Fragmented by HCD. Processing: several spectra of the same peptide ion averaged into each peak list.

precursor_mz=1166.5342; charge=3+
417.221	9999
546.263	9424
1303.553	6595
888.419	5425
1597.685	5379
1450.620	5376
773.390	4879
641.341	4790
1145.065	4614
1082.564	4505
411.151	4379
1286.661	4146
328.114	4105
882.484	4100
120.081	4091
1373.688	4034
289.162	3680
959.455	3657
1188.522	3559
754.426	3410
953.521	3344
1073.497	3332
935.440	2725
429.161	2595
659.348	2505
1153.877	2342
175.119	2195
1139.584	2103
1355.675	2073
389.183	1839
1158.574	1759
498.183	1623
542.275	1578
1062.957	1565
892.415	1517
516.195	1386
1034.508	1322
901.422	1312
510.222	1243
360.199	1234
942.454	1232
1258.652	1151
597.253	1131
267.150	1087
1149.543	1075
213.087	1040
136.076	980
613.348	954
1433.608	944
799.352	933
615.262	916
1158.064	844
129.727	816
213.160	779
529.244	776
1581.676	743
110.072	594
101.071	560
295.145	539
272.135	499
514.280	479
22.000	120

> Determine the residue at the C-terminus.
It is arginine (R).

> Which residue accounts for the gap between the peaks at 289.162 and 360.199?
Measured gap 71.037 versus residue mass 71.037: a match to alanine (A).

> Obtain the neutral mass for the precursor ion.
A neutral mass of 3496.581 Da follows from (m/z − 1.00728) × 3.

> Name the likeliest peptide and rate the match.
#1 IYQHVLQAEGFSPDDTVFFDDNADNIEGANR (prob. 99%)

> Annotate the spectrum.
y4 at 417.22, y5 at 546.26, y12 at 1303.55, y8 at 888.42, y14 at 1597.69, y13 at 1450.62, y7 at 773.39, b5 at 641.34, b9 at 1082.56, b11 at 1286.66, internal PDD at 328.11, b7 at 882.48, immonium F at 120.08, b12 at 1373.69, y2 at 289.16, y9 at 959.46, y11 at 1188.52, b6 at 754.43, b8 at 953.52, y10 at 1073.50, internal PDDT at 429.16, y6 at 659.35, y1 at 175.12, b10 at 1139.58, b12-18 at 1355.68, internal GFSP at 389.18, b4 at 542.28, y19^2+ at 1062.96, b16-18^2+ at 892.42, b16^2+ at 901.42, y3 at 360.20, a11 at 1258.65, internal FF-28 at 267.15, internal PD at 213.09, immonium Y at 136.08, a5 at 613.35, y14^2+ at 799.35, internal VL at 213.16, immonium H at 110.07, immonium Q at 101.07, internal FF at 295.15, y2-17 at 272.14, a4 at 514.28

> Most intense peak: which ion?
Ion: y4. m/z: 417.221. Corresponds to the last 4 residues (GANR), charge 1+.

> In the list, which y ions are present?
y1, y2, y3, y4, y5, y6, y7, y8, y9, y10, y11, y12, y13, y14 and y19.

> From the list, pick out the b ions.
b4, b5, b6, b7, b8, b9, b10, b11, b12 and b16.

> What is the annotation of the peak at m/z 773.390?
The ion observed at m/z 773.390 is y7. It represents the last 7 residues (NIEGANR), charge 1+.